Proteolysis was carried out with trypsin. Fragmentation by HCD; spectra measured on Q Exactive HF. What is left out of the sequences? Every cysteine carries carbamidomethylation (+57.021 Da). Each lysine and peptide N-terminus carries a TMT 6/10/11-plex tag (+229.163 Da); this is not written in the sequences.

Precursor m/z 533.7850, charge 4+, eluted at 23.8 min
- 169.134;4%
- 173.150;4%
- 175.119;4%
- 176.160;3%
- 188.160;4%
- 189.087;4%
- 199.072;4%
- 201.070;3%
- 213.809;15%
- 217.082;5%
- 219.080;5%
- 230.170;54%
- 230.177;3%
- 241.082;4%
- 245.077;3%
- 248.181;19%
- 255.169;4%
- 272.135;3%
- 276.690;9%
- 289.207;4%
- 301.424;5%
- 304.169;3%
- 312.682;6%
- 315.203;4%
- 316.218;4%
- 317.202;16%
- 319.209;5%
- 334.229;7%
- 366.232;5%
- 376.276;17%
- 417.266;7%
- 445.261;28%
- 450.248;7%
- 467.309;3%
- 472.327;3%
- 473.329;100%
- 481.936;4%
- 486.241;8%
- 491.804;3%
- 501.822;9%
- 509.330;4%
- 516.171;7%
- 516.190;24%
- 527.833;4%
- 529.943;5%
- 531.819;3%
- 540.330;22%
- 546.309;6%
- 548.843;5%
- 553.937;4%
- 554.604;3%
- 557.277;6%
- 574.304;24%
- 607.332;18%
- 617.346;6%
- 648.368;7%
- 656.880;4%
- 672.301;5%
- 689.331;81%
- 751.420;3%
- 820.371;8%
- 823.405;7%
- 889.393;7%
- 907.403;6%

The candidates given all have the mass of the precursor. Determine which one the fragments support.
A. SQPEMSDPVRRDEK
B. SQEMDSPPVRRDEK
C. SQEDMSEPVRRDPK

C, which is SQEDMSEPVRRDPK. Matches (b and y ions) = 3 for A, 7 for B and 13 for C.

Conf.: 0.99
Ion assignments: 376.276 -> y1, 473.329 -> y2, 548.843 -> y7++, 366.232 -> y7+++, 656.880 -> y9++, 481.936 -> y10+++, 317.202 -> b1, 445.261 -> b2, 574.304 -> b3, 689.331 -> b4, 820.371 -> b5, 907.403 -> b6, 553.937 -> b12+++, 491.804 -> y6-NH3++, 540.330 -> y7-NH3++, 648.368 -> y9-NH3++, 557.277 -> b3-NH3, 672.301 -> b4-NH3, 889.393 -> b6-H2O, 289.207 -> a1, 417.266 -> a2, 546.309 -> a3, 189.087 -> int SE-CO, 199.072 -> int SE-H2O, 201.070 -> int MS-H2O, 217.082 -> int SE, 219.080 -> int MS, 245.077 -> int ED, 272.135 -> int RD, 509.330 -> int PVRR, 230.170 -> tag ion